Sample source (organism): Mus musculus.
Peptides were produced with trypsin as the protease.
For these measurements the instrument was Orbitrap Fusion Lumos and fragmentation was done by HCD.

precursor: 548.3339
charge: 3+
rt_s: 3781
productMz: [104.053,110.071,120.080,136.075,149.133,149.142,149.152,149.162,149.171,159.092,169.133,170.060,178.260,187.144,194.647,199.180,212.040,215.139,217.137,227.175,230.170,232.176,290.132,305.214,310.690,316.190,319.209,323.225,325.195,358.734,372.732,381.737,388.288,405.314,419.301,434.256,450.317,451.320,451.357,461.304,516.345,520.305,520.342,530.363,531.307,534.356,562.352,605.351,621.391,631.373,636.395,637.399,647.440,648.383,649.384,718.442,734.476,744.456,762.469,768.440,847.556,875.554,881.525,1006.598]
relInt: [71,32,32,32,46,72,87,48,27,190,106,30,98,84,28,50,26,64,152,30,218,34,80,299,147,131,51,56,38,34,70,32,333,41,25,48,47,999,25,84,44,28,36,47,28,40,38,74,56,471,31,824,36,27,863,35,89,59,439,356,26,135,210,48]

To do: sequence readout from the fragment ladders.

The uncharged mass of the precursor at m/z 548.3339 (3+) is 1641.980 Da.

y ions: C-terminus first, starting mass water plus a proton (19.018):
y1 451.320: +432.302 = K(+304.21)
y2 637.399: +186.079 = W
y3 768.440: +131.041 = M
y4 881.525: +113.085 = L/I
Taking the last y ion from MH+ leaves 761.46 = an unresolved gap

The b ions, taken from the N-terminus, build up from a proton (1.007):
b 649.384: +648.377 = an unresolved gap
b 762.469: +113.085 = L/I
b 875.554: +113.085 = L/I
b 1006.598: +131.044 = M
What is left from the last b ion to MH+ less water: 618.38 = a gap, perhaps K(+304.21) + W

These singly charged ions give only part of the sequence: [648.377 Da]LLMWK[+304.2071]. Mass does not tell L from I, so L stands for either.

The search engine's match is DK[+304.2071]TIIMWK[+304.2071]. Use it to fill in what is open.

DK[+304.2071]T accounts for the 648.377 gap (calc. 648.377).
Calculated mass 1641.977 Da; observed 1641.980 Da.

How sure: 0.99
Ions assigned: {"451.320": "y1", "649.384": "b3", "637.399": "y2", "631.373": "b3-H2O", "762.469": "b4", "768.440": "y3", "305.214": "tag ion", "881.525": "y4", "159.092": "imm W", "310.690": "y2-NH3²⁺", "875.554": "b5", "316.190": "b3-H2O²⁺", "734.476": "a4", "187.144": "TI-CO internal", "104.053": "imm M", "372.732": "b4-H2O²⁺", "215.139": "TI internal", "744.456": "b4-H2O", "621.391": "a3", "199.180": "II-CO internal", "1006.598": "b6", "516.345": "K[+304.2071]T-H2O internal", "534.356": "K[+304.2071]T internal", "325.195": "b3²⁺", "520.342": "a2", "647.440": "K[+304.2071]TI internal", "381.737": "b4²⁺", "227.175": "II internal", "531.307": "b2-NH3", "847.556": "a5"}